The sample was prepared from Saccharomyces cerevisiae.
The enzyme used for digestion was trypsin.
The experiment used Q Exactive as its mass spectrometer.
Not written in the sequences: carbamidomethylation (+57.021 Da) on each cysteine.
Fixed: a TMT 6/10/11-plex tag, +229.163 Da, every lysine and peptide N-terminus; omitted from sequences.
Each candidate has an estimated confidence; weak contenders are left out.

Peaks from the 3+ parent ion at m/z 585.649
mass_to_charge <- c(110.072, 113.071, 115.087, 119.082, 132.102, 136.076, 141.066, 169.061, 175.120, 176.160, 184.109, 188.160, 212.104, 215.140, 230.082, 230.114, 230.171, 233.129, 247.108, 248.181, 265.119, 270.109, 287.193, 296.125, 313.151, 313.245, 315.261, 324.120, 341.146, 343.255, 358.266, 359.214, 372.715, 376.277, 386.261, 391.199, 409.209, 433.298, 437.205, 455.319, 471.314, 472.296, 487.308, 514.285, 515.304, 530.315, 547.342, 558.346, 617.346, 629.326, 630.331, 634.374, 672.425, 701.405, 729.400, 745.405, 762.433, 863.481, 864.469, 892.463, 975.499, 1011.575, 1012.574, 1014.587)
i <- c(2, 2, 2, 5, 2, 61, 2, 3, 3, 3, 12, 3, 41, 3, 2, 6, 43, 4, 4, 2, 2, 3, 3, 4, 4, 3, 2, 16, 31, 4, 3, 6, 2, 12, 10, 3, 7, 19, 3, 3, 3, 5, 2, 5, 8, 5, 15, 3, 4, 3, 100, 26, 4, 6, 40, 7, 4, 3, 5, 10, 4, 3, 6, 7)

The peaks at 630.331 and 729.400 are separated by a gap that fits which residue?
The distance between the peaks is 99.069, which fits the residue mass of valine (V), 99.068.

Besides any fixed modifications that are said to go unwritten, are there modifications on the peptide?
None.

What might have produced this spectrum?
GVEDVYTQSNGK - high

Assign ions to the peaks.
- imm Y, 136.076
- internal TQ-H2O, 212.104
- internal TQ, 230.114
- intact tag, 230.171
- internal YT-H2O, 247.108
- internal YT, 265.119
- b1, 287.193
- a2, 358.266
- y5-H2O++, 372.715
- y1, 376.277
- b2, 386.261
- y2, 433.298
- a3, 487.308
- b3, 515.304
- y3-NH3, 530.315
- y3, 547.342
- y4-NH3, 617.346
- b4, 630.331
- y4, 634.374
- a5, 701.405
- b5, 729.400
- y5-NH3, 745.405
- y5, 762.433
- y6, 863.481
- a6, 864.469
- b6, 892.463
- b7-H2O, 975.499

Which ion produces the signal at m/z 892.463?
m/z 892.463 is assigned as b6, that is, the first 6 residues (GVEDVY), charge 1+.